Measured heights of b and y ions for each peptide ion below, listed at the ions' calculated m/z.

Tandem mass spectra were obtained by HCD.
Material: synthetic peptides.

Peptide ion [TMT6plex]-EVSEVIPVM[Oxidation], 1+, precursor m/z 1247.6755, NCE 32
773.4243 = 100 (b5)
886.5083 = 67 (b6)
674.3558 = 59 (b4)
458.2812 = 8 (b2)
362.1744 = 7 (y3)
359.2128 = 6 (b1)
545.3132 = 6 (b3)
1082.6295 = 3 (b8)
166.0532 = 2 (y1)
475.2585 = 2 (y4)
983.5611 = 2 (b7)

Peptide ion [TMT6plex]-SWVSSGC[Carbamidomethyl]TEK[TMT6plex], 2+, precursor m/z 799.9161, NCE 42
317.2022 = 100 (b1)
503.2816 = 63 (b2)
376.2757 = 44 (y1)
602.3500 = 25 (b3)
505.3183 = 13 (y2)
997.4822 = 13 (y7)
689.3820 = 12 (b4)
606.3660 = 11 (y3)
823.4181 = 8 (y5)
910.4501 = 7 (y6)
766.3967 = 5 (y4)
833.4355 = 5 (b6)
1096.5505 = 5 (y8)
776.4140 = 4 (b5)
993.4661 = 4 (b7)
1223.5564 = 2 (b9)
1282.6299 = 2 (y9)
1094.5138 = 1 (b8)

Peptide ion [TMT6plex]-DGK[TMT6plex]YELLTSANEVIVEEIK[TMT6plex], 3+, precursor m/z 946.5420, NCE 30
890.4801 = 100 (b12^2)
940.0143 = 79 (b13^2)
345.1971 = 64 (b1)
846.5134 = 55 (y5)
959.5975 = 45 (y6)
376.2757 = 41 (y1)
747.4450 = 41 (y4)
996.5563 = 41 (b14^2)
825.9588 = 32 (b11^2)
639.3789 = 26 (b7^2)
489.3598 = 24 (y2)
618.4024 = 24 (y3)
689.9028 = 24 (b8^2)
733.4188 = 22 (b9^2)
768.9373 = 22 (b10^2)
582.8369 = 19 (b6^2)
1058.6659 = 15 (y7)
1247.2145 = 15 (y18^2)
526.2949 = 14 (b5^2)
1046.0906 = 13 (b15^2)
1110.6118 = 7 (b16^2)
1175.1332 = 7 (b17^2)
1301.7513 = 7 (y9)
1187.7085 = 6 (y8)
1459.8206 = 5 (y11)
1164.6665 = 4 (b6)
1277.7506 = 4 (b7)
1560.8682 = 4 (y12)
1051.5824 = 3 (b5)
1231.6752 = 3 (b18^2)
1372.7885 = 3 (y10)
461.7736 = 2 (b4^2)

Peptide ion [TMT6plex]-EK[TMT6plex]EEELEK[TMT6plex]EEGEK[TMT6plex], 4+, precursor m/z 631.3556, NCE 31
654.3609 = 100 (b10^3)
611.3467 = 57 (b9^3)
673.3662 = 54 (b7^2)
710.4084 = 48 (y8^2)
423.2603 = 46 (b3^2)
552.3029 = 45 (b5^2)
562.3398 = 45 (y3)
487.7816 = 38 (b4^2)
589.3451 = 38 (y6^2)
839.4510 = 38 (y10^2)
716.3823 = 36 (b12^3)
774.9297 = 34 (y9^2)
722.0699 = 28 (y12^3)
568.3325 = 26 (b8^3)
691.3824 = 26 (y4)
653.8664 = 20 (y7^2)
608.8449 = 19 (b6^2)
903.9723 = 18 (y11^2)
376.2757 = 17 (y1)
820.4250 = 15 (y5)
358.7390 = 9 (b2^2)
981.0377 = 9 (b10^2)
359.2128 = 8 (b1)
1103.5985 = 8 (b5)

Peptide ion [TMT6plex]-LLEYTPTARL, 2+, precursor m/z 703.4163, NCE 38
343.2543 = 100 (b1)
585.3809 = 66 (b3)
849.4919 = 55 (b5)
1063.5782 = 43 (y9)
456.3383 = 41 (b2)
748.4443 = 41 (b4)
821.4516 = 33 (y7)
950.4942 = 33 (y8)
637.8690 = 29 (b9^2)
557.3406 = 21 (y5)
658.3882 = 13 (y6)
288.2030 = 7 (y2)
359.2401 = 7 (y3)
1047.5924 = 7 (b7)
1118.6295 = 6 (b8)
132.1019 = 2 (y1)
460.2878 = 2 (y4)

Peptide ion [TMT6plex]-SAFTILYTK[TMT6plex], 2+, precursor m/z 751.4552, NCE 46
636.3555 = 100 (b4)
388.2393 = 81 (b2)
535.3077 = 80 (b3)
317.2022 = 77 (b1)
376.2757 = 44 (y1)
749.4395 = 36 (b5)
477.3234 = 34 (y2)
640.3867 = 23 (y3)
753.4708 = 14 (y4)
862.5236 = 13 (b6)
866.5549 = 3 (y5)
967.6025 = 2 (y6)
1025.5869 = 2 (b7)

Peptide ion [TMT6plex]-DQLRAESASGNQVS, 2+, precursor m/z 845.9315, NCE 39
679.8467 = 100 (b11^2)
743.8760 = 96 (b12^2)
345.1971 = 42 (b1)
622.8253 = 23 (b10^2)
473.2557 = 20 (b2)
1358.6862 = 17 (b11)
586.3398 = 16 (b3)
594.3145 = 12 (b9^2)
550.7985 = 10 (b8^2)
793.4102 = 10 (b13^2)
515.2800 = 8 (b7^2)
742.4409 = 7 (b4)
942.5206 = 7 (b6)
106.0499 = 6 (y1)
205.1183 = 6 (y2)
1244.6432 = 6 (b10)
1346.6659 = 6 (y13)
1100.5897 = 4 (b8)
1029.5526 = 3 (b7)
1187.6218 = 3 (b9)
1218.6073 = 3 (y12)
1486.7448 = 3 (b12)
1105.5232 = 2 (y11)
333.1768 = 1 (y3)

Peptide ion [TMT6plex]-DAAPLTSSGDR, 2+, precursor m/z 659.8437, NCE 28
175.1190 = 100 (y1)
487.2714 = 85 (b3)
345.1971 = 53 (b1)
832.4159 = 42 (y8)
416.2343 = 38 (b2)
1144.5684 = 36 (b10)
974.4902 = 27 (y10)
697.4082 = 22 (b5)
903.4531 = 13 (y9)
798.4559 = 12 (b6)
885.4879 = 7 (b7)
521.2314 = 5 (y5)
622.2791 = 5 (y6)
347.1674 = 3 (y3)
434.1994 = 3 (y4)
735.3632 = 3 (y7)
1029.5414 = 3 (b9)

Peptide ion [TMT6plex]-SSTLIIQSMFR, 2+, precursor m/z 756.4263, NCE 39
731.4501 = 100 (b5)
618.3660 = 75 (b4)
175.1190 = 66 (y1)
844.5341 = 37 (b6)
505.2820 = 34 (b3)
317.2022 = 32 (b1)
781.4025 = 25 (y6)
404.2343 = 19 (b2)
894.4866 = 16 (y7)
1195.6504 = 16 (y10)
668.3185 = 13 (y5)
540.2599 = 12 (y4)
322.1874 = 11 (y2)
972.5927 = 11 (b7)
1007.5707 = 11 (y8)
1108.6183 = 11 (y9)
1059.6248 = 9 (b8)
453.2278 = 8 (y3)
1337.7336 = 8 (b10)
1190.6653 = 3 (b9)

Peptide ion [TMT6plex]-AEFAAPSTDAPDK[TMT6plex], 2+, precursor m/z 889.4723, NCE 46
430.2499 = 100 (b2)
577.3184 = 63 (b3)
376.2757 = 46 (y1)
648.3555 = 41 (b4)
301.2073 = 40 (b1)
588.3555 = 22 (y3)
659.3926 = 12 (y4)
719.3926 = 11 (b5)
491.3027 = 5 (y2)
774.4195 = 1 (y5)
875.4672 = 1 (y6)
1059.5520 = 1 (y8)

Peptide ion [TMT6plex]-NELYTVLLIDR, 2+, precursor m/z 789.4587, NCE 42
175.1190 = 100 (y1)
473.2557 = 41 (b2)
344.2131 = 25 (b1)
586.3398 = 25 (b3)
850.4508 = 20 (b5)
749.4031 = 15 (b4)
949.5192 = 12 (b6)
290.1459 = 9 (y2)
403.2299 = 6 (y3)
1062.6033 = 6 (b7)
516.3140 = 5 (y4)
992.5775 = 5 (y8)
1105.6616 = 5 (y9)
629.3981 = 4 (y5)
829.5142 = 4 (y7)
728.4665 = 3 (y6)
1234.7042 = 2 (y10)
1403.7983 = 2 (b10)

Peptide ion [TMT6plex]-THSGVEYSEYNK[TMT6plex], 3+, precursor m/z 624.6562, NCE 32
420.7243 = 100 (b6^2)
490.3187 = 71 (y2)
653.3820 = 66 (y3)
376.2757 = 38 (y1)
869.4566 = 37 (y5)
306.6688 = 36 (b4^2)
356.2030 = 36 (b5^2)
840.4413 = 32 (b6)
502.2560 = 31 (b7^2)
782.4246 = 27 (y4)
711.3987 = 22 (b5)
545.7720 = 19 (b8^2)
1032.5199 = 16 (y6)
612.3303 = 15 (b4)
610.2933 = 14 (b9^2)
468.2768 = 12 (b2)
1003.5046 = 9 (b7)
555.3088 = 7 (b3)
278.1581 = 6 (b3^2)
1090.5366 = 6 (b8)
1219.5792 = 6 (b9)
234.6420 = 4 (b2^2)
327.1946 = 4 (y3^2)

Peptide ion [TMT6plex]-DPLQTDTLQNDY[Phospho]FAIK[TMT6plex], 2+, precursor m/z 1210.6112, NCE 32
345.1971 = 100 (b1)
376.2757 = 87 (y1)
899.4672 = 37 (b6)
683.3926 = 27 (b4)
489.3598 = 23 (y2)
950.4950 = 22 (y5)
555.3340 = 18 (b3)
560.3969 = 18 (y3)
1179.5648 = 16 (y7)
707.4653 = 13 (y4)
1000.5148 = 13 (b7)
1113.5989 = 13 (b8)
1521.7551 = 13 (y10)
1241.6575 = 11 (b9)
784.4402 = 10 (b5)
1470.7274 = 10 (b11)
1038.5162 = 9 (y15^2)
1737.8298 = 7 (y12)
442.2499 = 6 (b2)
1065.5220 = 6 (y6)
1636.7821 = 5 (y11)
1355.7004 = 4 (b10)
1420.7075 = 4 (y9)
1931.8625 = 3 (b14)
1307.6234 = 1 (y8)
1713.7571 = 1 (b12)
1860.8254 = 1 (b13)

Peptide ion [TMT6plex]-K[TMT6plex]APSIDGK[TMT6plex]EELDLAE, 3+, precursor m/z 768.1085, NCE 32
535.8342 = 100 (b6^2)
986.0719 = 38 (b12^2)
219.0975 = 29 (y2)
329.7362 = 29 (b2^2)
148.0604 = 24 (y1)
421.7787 = 24 (b4^2)
294.2177 = 14 (b1^2)
478.3207 = 14 (b5^2)
587.4281 = 14 (b1)
872.0164 = 14 (b10^2)
742.9738 = 10 (b8^2)
928.5585 = 10 (b11^2)
1042.6140 = 10 (b13^2)
1232.6571 = 10 (y9)
807.4951 = 5 (b9^2)
1070.6610 = 5 (b6)